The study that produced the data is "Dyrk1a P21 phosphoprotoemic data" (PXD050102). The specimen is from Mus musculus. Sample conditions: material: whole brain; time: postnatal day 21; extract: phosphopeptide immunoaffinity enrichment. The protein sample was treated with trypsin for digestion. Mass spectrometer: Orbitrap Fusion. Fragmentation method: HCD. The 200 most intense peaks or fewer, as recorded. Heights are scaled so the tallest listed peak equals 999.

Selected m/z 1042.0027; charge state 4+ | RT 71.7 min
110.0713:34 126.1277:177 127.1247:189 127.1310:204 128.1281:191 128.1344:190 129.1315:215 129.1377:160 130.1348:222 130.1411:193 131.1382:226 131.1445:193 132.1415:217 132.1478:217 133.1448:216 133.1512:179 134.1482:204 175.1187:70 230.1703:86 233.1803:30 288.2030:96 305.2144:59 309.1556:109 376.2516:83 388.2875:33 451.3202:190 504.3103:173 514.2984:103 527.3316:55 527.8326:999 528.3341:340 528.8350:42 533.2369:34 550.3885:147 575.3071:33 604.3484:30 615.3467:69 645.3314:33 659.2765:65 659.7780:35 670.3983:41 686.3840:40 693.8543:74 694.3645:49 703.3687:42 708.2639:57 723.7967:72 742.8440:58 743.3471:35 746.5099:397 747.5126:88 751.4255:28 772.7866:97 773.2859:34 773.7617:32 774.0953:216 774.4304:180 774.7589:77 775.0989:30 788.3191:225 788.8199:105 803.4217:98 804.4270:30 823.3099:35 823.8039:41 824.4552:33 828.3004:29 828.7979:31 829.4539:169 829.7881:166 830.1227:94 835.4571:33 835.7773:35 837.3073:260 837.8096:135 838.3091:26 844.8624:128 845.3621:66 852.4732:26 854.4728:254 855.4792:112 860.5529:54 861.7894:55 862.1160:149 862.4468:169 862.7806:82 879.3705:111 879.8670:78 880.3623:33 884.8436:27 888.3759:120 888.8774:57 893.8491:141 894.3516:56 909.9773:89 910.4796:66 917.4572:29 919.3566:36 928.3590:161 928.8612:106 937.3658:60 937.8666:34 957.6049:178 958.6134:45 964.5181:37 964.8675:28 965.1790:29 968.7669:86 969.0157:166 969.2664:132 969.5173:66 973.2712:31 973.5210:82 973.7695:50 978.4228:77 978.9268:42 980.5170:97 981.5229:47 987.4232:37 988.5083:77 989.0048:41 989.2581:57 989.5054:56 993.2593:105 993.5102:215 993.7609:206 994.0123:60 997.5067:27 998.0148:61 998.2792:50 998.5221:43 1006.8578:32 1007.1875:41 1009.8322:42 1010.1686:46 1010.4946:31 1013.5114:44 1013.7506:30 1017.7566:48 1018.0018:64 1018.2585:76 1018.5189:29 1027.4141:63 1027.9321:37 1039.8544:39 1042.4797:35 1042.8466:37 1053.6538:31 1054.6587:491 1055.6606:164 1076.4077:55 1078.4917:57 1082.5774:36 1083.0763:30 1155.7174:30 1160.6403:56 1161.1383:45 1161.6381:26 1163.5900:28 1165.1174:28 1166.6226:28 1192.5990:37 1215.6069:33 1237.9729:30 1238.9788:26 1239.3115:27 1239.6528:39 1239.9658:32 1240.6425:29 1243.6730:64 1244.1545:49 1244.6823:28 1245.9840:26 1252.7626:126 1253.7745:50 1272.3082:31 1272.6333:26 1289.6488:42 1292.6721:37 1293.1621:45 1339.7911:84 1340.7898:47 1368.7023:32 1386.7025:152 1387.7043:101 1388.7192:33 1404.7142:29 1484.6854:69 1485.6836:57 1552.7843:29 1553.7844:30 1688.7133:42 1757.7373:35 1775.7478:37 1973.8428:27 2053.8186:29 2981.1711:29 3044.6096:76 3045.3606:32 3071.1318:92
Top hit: [+304.2071]-AQPSDNAPEK[+304.2071]GNK[+304.2071]S[+79.9663]PS[+79.9663]PPPDGS[+79.9663]PAATPEIR
Probability: 80%
Other contenders: other - 20%
Ions assigned: [(126.1277, "reporter ion"), (127.1247, "reporter ion"), (127.1310, "reporter ion"), (128.1281, "reporter ion"), (128.1344, "reporter ion"), (129.1315, "reporter ion"), (129.1377, "reporter ion"), (130.1348, "reporter ion"), (130.1411, "reporter ion"), (131.1382, "reporter ion"), (131.1445, "reporter ion"), (132.1415, "reporter ion"), (132.1478, "reporter ion"), (133.1448, "reporter ion"), (133.1512, "reporter ion"), (134.1482, "reporter ion"), (175.1187, "y1"), (288.2030, "y2"), (305.2144, "intact tag"), (376.2516, "b1"), (504.3103, "b2"), (514.2984, "y4"), (615.3467, "y5"), (645.3314, "y13-H3PO4++"), (686.3840, "y6"), (693.8543, "y14-H3PO4++"), (742.8440, "y14++"), (743.3471, "y14++ M+1"), (803.4217, "b5"), (804.4270, "b5 M+1"), (854.4728, "y8"), (855.4792, "y8 M+1"), (917.4572, "b6"), (980.5170, "y10-H3PO4"), (981.5229, "y10-H3PO4 M+1"), (988.5083, "b7"), (989.5054, "b7 M+1"), (1078.4917, "y10"), (1192.5990, "y12-H3PO4"), (1289.6488, "y13-H3PO4"), (1386.7025, "y14-H3PO4"), (1387.7043, "y14-H3PO4 M+1"), (1388.7192, "y14-H3PO4 M+2"), (1484.6854, "y14"), (1485.6836, "y14 M+1")]